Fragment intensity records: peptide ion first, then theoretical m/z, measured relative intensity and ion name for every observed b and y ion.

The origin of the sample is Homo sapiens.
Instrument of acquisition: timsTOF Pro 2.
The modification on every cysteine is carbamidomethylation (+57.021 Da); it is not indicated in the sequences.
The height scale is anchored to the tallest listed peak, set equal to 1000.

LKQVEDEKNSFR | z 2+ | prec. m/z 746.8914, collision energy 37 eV
242.186 , 452 b2
370.245 , 774 b3
409.219 , 161 y3
469.313 , 1000 b4
523.262 , 403 y4
598.356 , 403 b5
651.357 , 693 y5
780.400 , 661 y6
842.425 , 161 b7
895.427 , 807 y7
970.520 , 210 b8
1024.469 , 726 y8
1123.538 , 726 y9
1171.595 , 952 b10
1251.596 , 645 y10

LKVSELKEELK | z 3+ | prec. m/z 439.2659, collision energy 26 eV
260.197 , 223 y2
341.255 , 702 b3
380.234 , 234 y6++
428.287 , 489 b4
488.271 , 489 y8++
518.282 , 415 y4
528.800 , 479 b9++
537.806 , 1000 y9++
557.329 , 511 b5
601.853 , 458 y10++
646.377 , 511 y5
759.461 , 627 y6
888.504 , 660 y7
975.536 , 649 y8
1056.594 , 426 b9
1074.604 , 255 y9

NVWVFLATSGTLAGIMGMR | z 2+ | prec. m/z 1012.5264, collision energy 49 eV
363.181 , 742 y3
400.198 , 206 b3
494.221 , 278 y4
499.266 , 464 b4
607.305 , 361 y5
646.335 , 536 b5
664.327 , 1000 y6
735.364 , 103 y7
759.419 , 113 b6
830.456 , 134 b7
848.448 , 247 y8
931.504 , 268 b8
949.496 , 320 y9
1006.517 , 381 y10
1093.549 , 237 y11
1176.605 , 227 b11
1194.597 , 485 y12
1265.634 , 608 y13
1360.726 , 103 b13
1378.718 , 412 y14
1525.786 , 124 y15

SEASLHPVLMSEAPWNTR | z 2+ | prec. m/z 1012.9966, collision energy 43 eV
625.294 , 193 b6
673.342 , 351 y5
744.379 , 1000 y6
821.415 , 438 b8
934.499 , 438 b9
1065.540 , 386 b10
1303.646 , 175 y11
1400.699 , 421 y12

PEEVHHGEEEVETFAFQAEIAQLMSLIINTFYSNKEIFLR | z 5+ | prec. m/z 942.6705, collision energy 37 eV
435.271 , 139 y3
587.244 , 153 b10++
636.778 , 958 b11++
677.398 , 639 y5
751.823 , 153 b13++
805.493 , 306 y6
822.941 , 528 y13++
825.358 , 500 b14++
879.483 , 278 y14++
934.410 , 278 b16++
936.025 , 486 y15++
979.541 , 375 y16++
998.440 , 1000 b17++
1033.958 , 528 b18++
1045.061 , 167 y17++
1098.479 , 583 b19++
1101.603 , 375 y18++
1155.021 , 444 b20++
1165.632 , 139 y19++
1201.151 , 347 y20++
1254.569 , 611 b22++
1257.693 , 319 y21++
1311.111 , 347 b23++
1322.214 , 764 y22++

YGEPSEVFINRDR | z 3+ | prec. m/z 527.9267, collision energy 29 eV
446.247 , 271 y3
460.259 , 1000 y7++
524.780 , 562 y8++
568.296 , 229 y9++
616.823 , 865 y10++
673.374 , 656 y5
709.855 , 229 y12++
820.442 , 115 y6
1048.553 , 260 y8

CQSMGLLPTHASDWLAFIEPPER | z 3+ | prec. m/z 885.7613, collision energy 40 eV
376.129 , 615 b3
498.267 , 831 y4
563.263 , 323 b10++
627.310 , 369 y5
884.936 , 1000 y15++
887.462 , 892 y7
958.499 , 539 y8
990.005 , 908 y17++
1140.578 , 954 y20++
1398.614 , 338 b13
1530.759 , 754 y13